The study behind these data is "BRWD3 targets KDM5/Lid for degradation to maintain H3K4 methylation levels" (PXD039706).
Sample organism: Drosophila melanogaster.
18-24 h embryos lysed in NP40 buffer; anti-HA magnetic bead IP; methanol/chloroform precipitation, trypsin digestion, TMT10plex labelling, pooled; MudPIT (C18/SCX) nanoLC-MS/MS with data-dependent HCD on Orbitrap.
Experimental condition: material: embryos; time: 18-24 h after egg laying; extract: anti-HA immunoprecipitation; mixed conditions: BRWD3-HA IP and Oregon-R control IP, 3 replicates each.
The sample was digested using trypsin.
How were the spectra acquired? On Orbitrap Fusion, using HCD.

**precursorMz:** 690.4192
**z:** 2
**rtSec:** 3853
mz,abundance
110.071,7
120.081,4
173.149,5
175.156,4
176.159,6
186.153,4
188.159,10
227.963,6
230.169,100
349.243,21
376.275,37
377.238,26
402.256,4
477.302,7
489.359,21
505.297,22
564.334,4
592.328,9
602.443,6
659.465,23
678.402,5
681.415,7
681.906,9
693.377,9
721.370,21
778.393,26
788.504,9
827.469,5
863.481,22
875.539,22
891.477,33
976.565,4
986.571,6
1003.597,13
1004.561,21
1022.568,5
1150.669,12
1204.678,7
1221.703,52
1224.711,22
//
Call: (tmt)-FQSEGLLK(tmt)
Confidence: firm, 99%
Alternatives: none
Mass error: +0.9 ppm
Share of listed intensity explained: 76%
Bond coverage: 7 of 7
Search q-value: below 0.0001
Source protein: Tiggrin (Tig, Q9VMD9)
Organism: Drosophila melanogaster
Observed mass: 1378.824 Da
Peak identities:
120.081: immonium F
230.169: intact tag
349.243: a1
376.275: y1
377.238: b1
477.302: a2
489.359: y2
505.297: b2
564.334: a3
592.328: b3
602.443: y3
659.465: y4
681.415: precursor-H2O++
681.906: precursor-NH3++
693.377: a4
721.370: b4
778.393: b5
788.504: y5
863.481: a6
875.539: y6
891.477: b6
976.565: a7
986.571: y7-NH3
1003.597: y7
1004.561: b7